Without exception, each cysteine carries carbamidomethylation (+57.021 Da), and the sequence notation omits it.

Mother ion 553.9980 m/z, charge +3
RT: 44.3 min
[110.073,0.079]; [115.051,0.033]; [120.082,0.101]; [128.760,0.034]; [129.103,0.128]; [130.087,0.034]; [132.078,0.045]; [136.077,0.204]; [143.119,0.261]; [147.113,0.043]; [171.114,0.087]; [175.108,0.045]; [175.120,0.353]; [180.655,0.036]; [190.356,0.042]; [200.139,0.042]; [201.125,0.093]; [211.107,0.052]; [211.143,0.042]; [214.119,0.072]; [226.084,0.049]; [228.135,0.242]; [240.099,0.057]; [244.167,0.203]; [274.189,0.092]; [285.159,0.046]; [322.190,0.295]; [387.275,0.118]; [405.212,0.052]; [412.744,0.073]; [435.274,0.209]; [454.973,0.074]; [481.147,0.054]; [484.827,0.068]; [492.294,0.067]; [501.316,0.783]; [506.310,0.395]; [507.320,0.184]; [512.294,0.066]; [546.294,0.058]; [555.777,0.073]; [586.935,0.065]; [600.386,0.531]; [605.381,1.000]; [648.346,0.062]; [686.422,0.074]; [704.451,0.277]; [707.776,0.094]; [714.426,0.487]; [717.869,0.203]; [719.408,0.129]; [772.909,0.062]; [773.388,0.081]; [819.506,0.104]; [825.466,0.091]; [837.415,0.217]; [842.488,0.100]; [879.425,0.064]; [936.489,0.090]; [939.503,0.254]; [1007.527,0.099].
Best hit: ALHIAVVNQNVNLVR
Reliability: very strong
PTMs: none
Formula: C73H126N24O20
Calculated mass: 1658.9580 Da
Bonds covered: 12 of 14
Source protein: Transient receptor potential cation channel subfamily V member 5 (TRPV5, Q9NQA5)
Taxon: Homo sapiens
Order not fixed by the main ion series: A1-H3
Fragment annotation:
- 110.07: imm H
- 143.12: int AV-CO
- 171.11: int AV
- 175.12: y1
- 200.14: int NL-CO
- 214.12: int VN
- 228.14: int NL
- 274.19: y2
- 322.19: b3
- 387.28: y3
- 435.27: b4
- 501.32: y4
- 506.31: b5
- 600.39: y5
- 605.38: b6
- 704.45: b7
- 714.43: y6
- 825.47: y7-NH3
- 842.49: y7
- 939.50: y8-NH3

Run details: The sample material stems from Homo sapiens. Fragmentation type: HCD.